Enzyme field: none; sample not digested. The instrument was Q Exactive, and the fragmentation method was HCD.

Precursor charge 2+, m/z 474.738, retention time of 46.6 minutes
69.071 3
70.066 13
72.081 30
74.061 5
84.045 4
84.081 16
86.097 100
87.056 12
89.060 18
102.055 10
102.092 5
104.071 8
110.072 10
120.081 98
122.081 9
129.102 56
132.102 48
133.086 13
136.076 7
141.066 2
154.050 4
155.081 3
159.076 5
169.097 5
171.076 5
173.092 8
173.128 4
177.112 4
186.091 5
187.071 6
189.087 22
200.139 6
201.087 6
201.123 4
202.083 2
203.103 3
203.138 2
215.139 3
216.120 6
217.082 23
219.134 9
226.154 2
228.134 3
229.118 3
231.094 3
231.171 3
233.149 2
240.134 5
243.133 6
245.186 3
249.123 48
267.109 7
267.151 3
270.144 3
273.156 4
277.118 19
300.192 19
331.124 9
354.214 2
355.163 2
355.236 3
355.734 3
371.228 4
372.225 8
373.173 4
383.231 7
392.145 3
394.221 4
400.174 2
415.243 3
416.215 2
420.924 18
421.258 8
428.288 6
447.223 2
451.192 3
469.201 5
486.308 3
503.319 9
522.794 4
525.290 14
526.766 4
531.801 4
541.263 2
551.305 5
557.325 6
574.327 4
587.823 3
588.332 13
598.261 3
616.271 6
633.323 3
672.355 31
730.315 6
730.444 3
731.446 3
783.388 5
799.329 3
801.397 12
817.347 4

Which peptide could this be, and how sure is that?
FEDEKPAL
Certainty: firm

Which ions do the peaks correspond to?
70.066 imm(P) | 84.045 imm(E-H2O) | 84.081 imm(K-NH3) | 86.097 imm(L/I) | 102.055 imm(E) | 120.081 imm(F) | 132.102 y1 | 169.097 int. PA | 203.138 y2 | 226.154 int. KP | 249.123 a2 | 277.118 b2 | 300.192 y3 | 355.163 int. DEK-H2O | 373.173 int. DEK | 392.145 b3 | 428.288 y4 | 557.325 y5 | 672.355 y6 | 783.388 y7-H2O | 801.397 y7

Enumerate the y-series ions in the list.
y1, y2, y3, y4, y5, y6 and y7.

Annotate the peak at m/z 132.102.
You are looking at y1 at m/z 132.102, which corresponds to the last residue (L), charge 1+.

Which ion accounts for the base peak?
The m/z 86.097 peak is imm(L/I), meaning the immonium ion of leucine or isoleucine.

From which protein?
Cytoskeleton-associated protein 5 (CKAP5, Q14008), residues 794 to 801.